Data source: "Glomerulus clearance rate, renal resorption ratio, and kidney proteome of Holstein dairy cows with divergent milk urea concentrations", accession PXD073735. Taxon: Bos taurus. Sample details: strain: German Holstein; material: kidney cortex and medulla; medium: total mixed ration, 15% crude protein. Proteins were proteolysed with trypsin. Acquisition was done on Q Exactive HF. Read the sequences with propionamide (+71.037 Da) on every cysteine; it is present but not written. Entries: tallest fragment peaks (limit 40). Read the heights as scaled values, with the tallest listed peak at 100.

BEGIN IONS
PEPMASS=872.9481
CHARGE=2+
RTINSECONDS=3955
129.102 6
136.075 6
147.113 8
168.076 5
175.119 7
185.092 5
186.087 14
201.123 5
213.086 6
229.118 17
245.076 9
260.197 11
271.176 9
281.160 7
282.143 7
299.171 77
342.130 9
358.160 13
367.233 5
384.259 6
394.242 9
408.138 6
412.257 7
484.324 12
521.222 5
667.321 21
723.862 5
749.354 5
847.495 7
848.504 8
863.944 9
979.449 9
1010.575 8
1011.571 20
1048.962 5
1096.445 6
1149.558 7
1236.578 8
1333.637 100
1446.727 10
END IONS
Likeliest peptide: QGIIPSGLTENELW(+31.99)R, probability 0.85; alternatively something unlisted, probability 0.15
Cleavages seen: 8 of 14; Species: Bos taurus; Neutral mass: 1743.882 Da
Peak annotations:
- 168.076: b2-H2O
- 175.119: y1
- 185.092: int(PS)
- 186.087: b2
- 271.176: a3
- 281.160: b3-H2O
- 282.143: b3-NH3
- 299.171: b3
- 384.259: a4
- 394.242: b4-H2O
- 412.257: b4
- 667.321: y11 2+
- 723.862: y12 2+
- 749.354: y5
- 863.944: parent-H2O 2+
- 979.449: y7
- 1149.558: y9
- 1236.578: y10
- 1333.637: y11
- 1446.727: y12